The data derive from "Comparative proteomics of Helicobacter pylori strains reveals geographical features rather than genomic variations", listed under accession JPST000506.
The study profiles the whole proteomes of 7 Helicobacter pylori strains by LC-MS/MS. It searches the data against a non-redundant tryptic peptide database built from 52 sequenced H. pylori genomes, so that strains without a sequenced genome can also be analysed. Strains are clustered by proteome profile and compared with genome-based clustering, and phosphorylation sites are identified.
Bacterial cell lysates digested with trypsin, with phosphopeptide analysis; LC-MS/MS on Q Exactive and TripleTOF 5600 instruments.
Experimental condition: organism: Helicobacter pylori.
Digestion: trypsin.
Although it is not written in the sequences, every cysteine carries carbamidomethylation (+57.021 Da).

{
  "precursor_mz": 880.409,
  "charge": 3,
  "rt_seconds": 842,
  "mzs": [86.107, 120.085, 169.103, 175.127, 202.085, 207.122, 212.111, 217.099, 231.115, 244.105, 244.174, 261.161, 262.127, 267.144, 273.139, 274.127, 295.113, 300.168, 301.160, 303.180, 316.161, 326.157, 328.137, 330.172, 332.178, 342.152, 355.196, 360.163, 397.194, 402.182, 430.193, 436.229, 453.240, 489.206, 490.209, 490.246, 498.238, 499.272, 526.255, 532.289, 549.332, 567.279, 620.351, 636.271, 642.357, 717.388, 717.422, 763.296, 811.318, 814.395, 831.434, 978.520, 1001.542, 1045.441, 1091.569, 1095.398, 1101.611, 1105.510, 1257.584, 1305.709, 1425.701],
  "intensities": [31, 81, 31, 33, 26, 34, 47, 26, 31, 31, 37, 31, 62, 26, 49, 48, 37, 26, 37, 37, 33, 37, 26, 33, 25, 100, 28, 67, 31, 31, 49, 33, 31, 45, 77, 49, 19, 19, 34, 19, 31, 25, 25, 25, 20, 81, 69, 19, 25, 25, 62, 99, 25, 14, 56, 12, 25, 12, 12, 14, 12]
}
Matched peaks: {"y3+": 436.229, "y4+": 549.332, "y5+": 620.351, "y6+": 717.388, "y7+": 831.434, "y8+": 978.520, "y9+": 1091.569, "y11+": 1305.709, "y4-NH3+": 532.289, "y7-NH3+": 814.395, "b7-NH3+": 811.318}
Top hit: GSQNFM[+15.9949]FGYGAGTDVLFNPAIFNR (highly likely, 90%)
Mods: oxidation on M6
Calculated mass: 2638.2275 Da
Explained intensity: 21%
Backbone bonds with an ion: 8 of 23
Protein match: Outer membrane protein HorB putative signal peptide (NCTC13338_01377, A0A377ISC8)
Residues: 160-183
Measured neutral mass: 2638.205 Da
Order taken from the database: G1-T13, D14-V15, F22-R24